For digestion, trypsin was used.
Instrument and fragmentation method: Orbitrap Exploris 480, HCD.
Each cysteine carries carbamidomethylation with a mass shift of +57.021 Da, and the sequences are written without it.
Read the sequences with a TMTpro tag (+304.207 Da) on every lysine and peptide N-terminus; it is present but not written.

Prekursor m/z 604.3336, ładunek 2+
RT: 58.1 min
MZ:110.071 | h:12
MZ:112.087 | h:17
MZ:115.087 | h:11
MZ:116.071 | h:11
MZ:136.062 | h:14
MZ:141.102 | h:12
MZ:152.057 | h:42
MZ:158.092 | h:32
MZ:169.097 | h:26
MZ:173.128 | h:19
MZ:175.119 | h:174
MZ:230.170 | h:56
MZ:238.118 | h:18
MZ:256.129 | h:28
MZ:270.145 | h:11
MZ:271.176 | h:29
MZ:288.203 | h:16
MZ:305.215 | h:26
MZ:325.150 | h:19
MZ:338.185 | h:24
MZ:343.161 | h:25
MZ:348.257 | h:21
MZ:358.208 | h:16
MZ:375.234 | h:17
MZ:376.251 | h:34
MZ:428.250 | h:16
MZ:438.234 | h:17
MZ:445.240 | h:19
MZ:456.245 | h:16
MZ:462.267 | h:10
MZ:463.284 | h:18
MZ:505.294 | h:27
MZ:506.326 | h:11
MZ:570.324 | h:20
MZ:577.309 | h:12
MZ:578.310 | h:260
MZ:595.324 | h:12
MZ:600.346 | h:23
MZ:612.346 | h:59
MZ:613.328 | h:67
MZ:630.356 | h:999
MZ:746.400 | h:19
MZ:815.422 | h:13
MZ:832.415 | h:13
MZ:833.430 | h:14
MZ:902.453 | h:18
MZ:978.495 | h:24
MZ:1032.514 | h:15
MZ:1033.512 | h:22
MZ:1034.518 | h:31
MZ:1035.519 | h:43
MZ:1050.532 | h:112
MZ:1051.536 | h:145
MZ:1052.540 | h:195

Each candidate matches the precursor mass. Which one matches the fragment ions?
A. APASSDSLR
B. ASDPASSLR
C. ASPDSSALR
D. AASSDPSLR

B. Series b and y, matched ions: 6 for A, 11 for B, 5 for C and 6 for D.

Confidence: secure
Peak identities:
  175.119 y1 +R
  288.203 y2 +L
  375.234 y3 +S
  462.267 y4 +S
  630.356 y6 +PA
  832.415 y8 +SD
  376.251 b1 +A
  463.284 b2 +S
  578.310 b3 +D
  746.400 b5 +PA
  833.430 b6 +S
  158.092 y1-17
  271.176 y2-17
  358.208 y3-17
  445.240 y4-17
  612.346 y6-18
  613.328 y6-17
  815.422 b6-18
  902.453 b7-18
  348.257 a1
  595.324 precursor-18^2+
  141.102 int PA-28
  169.097 int PA
  238.118 int PAS-18
  256.129 int PAS
  343.161 int PASS
  456.245 int PASSL
  112.087 imm R-17
  305.215 tag ion